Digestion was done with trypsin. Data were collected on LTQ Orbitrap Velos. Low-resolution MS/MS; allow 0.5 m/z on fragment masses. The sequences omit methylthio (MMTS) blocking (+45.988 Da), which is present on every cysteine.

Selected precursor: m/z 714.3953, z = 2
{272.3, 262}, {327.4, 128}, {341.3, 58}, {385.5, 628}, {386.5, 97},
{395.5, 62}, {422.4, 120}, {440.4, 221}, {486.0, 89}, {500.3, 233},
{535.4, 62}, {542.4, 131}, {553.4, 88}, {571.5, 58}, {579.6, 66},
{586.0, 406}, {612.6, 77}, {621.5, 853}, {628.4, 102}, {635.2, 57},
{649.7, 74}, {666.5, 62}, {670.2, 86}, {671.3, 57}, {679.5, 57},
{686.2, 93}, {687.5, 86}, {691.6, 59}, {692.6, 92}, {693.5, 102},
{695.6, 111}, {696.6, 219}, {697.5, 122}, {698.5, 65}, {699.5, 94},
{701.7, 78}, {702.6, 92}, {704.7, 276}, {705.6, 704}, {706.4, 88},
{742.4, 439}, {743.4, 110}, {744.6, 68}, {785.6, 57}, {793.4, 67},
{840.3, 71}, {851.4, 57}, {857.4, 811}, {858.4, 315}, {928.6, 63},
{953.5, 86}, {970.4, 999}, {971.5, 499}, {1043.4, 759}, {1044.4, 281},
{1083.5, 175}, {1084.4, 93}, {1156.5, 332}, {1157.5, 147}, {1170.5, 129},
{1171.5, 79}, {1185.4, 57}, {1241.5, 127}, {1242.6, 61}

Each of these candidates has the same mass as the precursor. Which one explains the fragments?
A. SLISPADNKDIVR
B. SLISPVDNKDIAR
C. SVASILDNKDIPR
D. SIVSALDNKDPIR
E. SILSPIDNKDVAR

Choice C, SVASILDNKDIPR. Count the b and y ions that match: 2 for A, 2 for B, 20 for C, 12 for D and 5 for E.

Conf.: secure
Marked peaks:
272.3,y2
486.0,y8++
500.3,y4
542.4,y9++
553.4,b6-H2O
571.5,b6
586.0,y10++
621.5,y11++
628.4,y5
686.2,b7
705.6,p-H2O++
742.4,y6
743.4,y6 isotope
840.3,y7-NH3
857.4,y7
858.4,y7 isotope
928.6,b9
953.5,y8-NH3
970.4,y8
971.5,y8 isotope
1043.4,b10
1044.4,b10 isotope
1083.5,y9
1084.4,y9 isotope
1156.5,b11
1157.5,b11 isotope
1170.5,y10
1171.5,y10 isotope
1241.5,y11
1242.6,y11 isotope